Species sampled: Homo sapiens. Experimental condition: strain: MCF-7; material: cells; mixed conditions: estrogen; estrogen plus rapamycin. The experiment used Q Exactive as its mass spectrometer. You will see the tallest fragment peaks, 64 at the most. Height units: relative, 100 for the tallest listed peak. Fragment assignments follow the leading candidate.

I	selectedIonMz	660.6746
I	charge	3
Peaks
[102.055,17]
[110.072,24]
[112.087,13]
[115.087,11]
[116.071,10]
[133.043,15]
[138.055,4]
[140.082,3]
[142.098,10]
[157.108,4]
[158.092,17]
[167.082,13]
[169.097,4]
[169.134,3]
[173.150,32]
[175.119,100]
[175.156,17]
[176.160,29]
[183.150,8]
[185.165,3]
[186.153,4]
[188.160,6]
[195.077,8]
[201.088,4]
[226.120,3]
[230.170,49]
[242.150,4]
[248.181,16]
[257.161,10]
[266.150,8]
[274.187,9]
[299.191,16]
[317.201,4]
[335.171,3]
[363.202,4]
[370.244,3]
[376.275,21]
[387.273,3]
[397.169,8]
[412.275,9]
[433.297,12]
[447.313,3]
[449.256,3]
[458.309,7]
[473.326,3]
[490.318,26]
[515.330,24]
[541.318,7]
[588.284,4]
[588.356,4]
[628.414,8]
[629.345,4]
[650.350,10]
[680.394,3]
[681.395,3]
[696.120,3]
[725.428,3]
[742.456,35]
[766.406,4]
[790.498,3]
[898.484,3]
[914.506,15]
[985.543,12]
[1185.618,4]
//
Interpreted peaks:
175.12: y1 +R
274.19: y2 +V
387.27: y3 +L
458.31: y4 +A
515.33: y5 +G
628.41: y6 +L
742.46: y7 +N
914.51: y9 +GD
985.54: y10 +A
1185.62: y12 +AE
397.17: b1 +[+229.1629]-S[+79.9663]
157.11: y1-H2O
158.09: y1-NH3
257.16: y2-NH3
370.24: y3-NH3
725.43: y7-NH3
412.28: b2-H3PO4
541.32: b3-H3PO4
449.26: b6-H3PO4++
242.15: int. LGA
102.06: imm. E
112.09: imm. R-NH3
230.17: tag ion
Best candidate: [+229.1629]-S[+79.9663]LERAEAGDNLGALVR [0.99]
Modifications: a TMT 6/10/11-plex tag on the N-terminus and phosphorylation on S1
Formula: C77[13C]4H140N24[15N]O30P
Theoretical neutral mass: 1979.0040 Da
Share of listed intensity explained: 50%
Bond coverage: 11 of 15
Protein: Elongation factor Tu, mitochondrial (TUFM, P49411)
Taxon: Homo sapiens
Observed mass: 1979.002 Da